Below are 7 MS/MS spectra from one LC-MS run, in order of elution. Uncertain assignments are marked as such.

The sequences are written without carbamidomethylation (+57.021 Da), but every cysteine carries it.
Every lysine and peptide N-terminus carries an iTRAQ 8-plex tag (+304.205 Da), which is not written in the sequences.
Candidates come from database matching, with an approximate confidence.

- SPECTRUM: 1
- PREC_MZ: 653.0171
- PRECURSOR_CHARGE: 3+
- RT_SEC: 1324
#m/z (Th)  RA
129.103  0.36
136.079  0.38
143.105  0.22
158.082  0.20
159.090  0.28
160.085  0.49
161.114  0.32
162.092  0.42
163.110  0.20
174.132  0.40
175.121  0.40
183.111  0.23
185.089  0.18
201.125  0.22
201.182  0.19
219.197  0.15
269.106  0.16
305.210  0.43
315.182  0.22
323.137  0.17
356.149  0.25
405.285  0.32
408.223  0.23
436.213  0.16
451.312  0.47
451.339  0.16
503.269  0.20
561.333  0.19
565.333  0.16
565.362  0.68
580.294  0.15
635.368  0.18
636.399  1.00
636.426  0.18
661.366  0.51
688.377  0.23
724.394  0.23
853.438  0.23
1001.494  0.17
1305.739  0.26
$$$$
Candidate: unidentified

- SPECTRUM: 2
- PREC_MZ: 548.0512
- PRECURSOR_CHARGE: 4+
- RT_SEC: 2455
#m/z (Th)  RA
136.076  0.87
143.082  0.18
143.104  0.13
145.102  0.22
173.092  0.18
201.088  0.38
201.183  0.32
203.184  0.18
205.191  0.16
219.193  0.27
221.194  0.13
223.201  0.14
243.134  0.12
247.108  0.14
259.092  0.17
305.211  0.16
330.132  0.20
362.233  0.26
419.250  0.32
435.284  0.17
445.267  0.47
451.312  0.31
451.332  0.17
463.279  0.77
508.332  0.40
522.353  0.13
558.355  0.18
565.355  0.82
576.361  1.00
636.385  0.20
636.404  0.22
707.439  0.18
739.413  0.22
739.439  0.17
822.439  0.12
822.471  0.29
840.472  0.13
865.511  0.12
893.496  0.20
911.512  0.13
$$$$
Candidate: GGHRQSPALEDTQGK
Estimated confidence: 70%
Marked peaks: 305.21 -> tag ion, 362.23 -> b1, 419.25 -> b2, 451.31 -> y1, 508.33 -> y2, 636.40 -> y3, 822.47 -> b5-H2O, 840.47 -> b5

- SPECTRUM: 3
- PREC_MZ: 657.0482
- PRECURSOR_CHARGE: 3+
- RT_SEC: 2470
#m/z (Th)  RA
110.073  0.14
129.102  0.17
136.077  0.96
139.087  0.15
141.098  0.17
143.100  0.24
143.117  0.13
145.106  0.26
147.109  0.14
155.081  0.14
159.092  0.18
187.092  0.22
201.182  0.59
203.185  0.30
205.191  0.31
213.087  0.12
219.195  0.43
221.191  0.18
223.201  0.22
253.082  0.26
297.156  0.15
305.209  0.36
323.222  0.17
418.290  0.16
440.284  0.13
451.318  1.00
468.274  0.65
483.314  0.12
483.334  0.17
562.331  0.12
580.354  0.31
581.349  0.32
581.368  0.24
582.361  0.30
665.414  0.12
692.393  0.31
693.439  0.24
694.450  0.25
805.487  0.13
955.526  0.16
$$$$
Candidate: YIIQSGYFLEK
Estimated confidence: 50%
Marked peaks: 136.08 -> immonium Y, 305.21 -> tag ion, 440.28 -> a1, 451.32 -> y1, 468.27 -> b1, 580.35 -> y2, 581.37 -> b2, 693.44 -> y3, 694.45 -> b3, 805.49 -> b4-NH3

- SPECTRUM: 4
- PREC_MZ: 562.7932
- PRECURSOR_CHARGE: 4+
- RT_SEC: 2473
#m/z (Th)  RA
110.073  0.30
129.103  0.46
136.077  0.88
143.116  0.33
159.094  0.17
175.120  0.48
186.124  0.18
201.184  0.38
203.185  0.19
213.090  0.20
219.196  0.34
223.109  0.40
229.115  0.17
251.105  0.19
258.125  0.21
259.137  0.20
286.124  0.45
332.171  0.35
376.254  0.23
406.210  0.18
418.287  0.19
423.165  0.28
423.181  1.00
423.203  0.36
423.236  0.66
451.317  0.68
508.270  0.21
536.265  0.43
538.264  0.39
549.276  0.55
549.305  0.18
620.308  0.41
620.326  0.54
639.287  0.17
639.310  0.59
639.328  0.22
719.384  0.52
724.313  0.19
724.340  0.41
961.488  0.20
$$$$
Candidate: no reliable match

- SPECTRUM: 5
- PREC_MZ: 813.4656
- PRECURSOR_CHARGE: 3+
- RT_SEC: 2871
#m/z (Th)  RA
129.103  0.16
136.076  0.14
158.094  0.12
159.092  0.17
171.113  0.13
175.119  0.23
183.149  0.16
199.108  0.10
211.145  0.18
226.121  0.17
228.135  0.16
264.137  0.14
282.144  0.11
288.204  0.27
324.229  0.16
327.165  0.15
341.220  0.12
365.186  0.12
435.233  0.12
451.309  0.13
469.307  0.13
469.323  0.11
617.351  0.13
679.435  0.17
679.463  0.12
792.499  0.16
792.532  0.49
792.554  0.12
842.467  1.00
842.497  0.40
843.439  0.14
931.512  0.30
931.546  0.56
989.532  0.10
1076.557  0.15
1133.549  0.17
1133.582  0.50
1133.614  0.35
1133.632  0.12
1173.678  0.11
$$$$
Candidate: no reliable match

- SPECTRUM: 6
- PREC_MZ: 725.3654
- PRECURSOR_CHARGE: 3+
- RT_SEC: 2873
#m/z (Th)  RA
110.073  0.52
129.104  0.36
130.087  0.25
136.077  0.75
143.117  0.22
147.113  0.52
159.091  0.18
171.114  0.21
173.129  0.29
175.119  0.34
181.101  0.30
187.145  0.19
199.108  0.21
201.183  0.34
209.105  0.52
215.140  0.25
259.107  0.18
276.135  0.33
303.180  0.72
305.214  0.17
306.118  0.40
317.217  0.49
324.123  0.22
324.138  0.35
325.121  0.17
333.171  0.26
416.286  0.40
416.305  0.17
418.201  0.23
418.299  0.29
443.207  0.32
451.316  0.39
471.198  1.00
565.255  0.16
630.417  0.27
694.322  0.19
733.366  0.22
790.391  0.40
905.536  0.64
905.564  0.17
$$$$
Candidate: no confident match

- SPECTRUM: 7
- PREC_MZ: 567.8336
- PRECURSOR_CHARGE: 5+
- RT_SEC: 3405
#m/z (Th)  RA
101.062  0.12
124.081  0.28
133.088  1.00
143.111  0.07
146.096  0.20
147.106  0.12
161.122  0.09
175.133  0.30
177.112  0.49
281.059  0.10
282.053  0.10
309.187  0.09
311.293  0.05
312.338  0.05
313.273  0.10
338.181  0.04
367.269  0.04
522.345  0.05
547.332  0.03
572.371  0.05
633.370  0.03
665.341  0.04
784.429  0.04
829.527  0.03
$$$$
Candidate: unknown

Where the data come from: Derived from Felis catus. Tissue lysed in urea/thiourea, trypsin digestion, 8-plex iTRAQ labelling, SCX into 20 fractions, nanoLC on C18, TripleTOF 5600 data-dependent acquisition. Sample conditions: time: 7 days post-infection. The enzyme used for digestion was trypsin. The mass spectrometer used for acquisition was TripleTOF 5600.